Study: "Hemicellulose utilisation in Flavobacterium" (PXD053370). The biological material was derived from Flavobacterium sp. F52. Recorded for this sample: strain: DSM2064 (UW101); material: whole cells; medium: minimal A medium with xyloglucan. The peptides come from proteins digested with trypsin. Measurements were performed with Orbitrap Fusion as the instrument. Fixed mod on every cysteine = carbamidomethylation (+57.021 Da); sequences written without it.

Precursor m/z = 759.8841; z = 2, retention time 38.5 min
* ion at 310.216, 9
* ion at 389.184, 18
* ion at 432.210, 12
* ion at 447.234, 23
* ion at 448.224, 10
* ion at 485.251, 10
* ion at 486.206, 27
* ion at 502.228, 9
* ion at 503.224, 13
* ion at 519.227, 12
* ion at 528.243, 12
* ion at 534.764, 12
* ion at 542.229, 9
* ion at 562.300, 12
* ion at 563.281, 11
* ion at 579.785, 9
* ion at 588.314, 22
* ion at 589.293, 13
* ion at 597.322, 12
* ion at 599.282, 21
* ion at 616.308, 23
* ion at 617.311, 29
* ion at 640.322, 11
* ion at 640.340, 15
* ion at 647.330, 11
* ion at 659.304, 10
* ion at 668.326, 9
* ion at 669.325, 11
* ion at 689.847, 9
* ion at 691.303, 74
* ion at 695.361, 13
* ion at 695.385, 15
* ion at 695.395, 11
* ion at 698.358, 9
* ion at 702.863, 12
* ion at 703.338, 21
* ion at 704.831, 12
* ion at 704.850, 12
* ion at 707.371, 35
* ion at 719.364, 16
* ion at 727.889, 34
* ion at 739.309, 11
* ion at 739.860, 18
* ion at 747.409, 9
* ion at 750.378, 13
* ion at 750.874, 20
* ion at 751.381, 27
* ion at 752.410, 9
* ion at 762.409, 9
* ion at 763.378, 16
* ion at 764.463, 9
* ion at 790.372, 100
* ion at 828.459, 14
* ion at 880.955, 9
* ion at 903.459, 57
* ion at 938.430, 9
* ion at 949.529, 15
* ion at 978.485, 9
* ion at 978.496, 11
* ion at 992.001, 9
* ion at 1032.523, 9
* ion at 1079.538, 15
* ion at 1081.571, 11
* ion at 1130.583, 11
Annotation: y_4 (447.23); y_6 +ED (691.30); y_7 +V (790.37); y_8 +L (903.46); y_10 +NL (1130.58); y_13++ +AGM[+15.9949] (703.34); b_4 (389.18); b_5 +N (503.22); b_6 +L (616.31); b_8 +LV (828.46); y_12-NH3++ (659.30); b_5-NH3 (486.21); b_6-NH3 (599.28); b_8-CH4SO (764.46); a_6 (588.31); precursor-H2O++ (750.87); precursor-NH3++ (751.38)
Putative peptide: LAGM[+15.9949]NLLVEDWGGK 99%
Molecular formula: C67H107N17O21S
Calculated monoisotopic mass: 1517.7548 Da
Precursor mass error: -0.8 ppm
Share of listed intensity explained: 45%
Bonds covered: 7 of 13
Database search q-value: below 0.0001
Protein: Translation initiation factor IF-2 (infB, A0A444VUC0)
Precursor neutral mass: 1517.754 Da
Order not fixed by the main ion series: A2-M4, E9-D10, W11-K14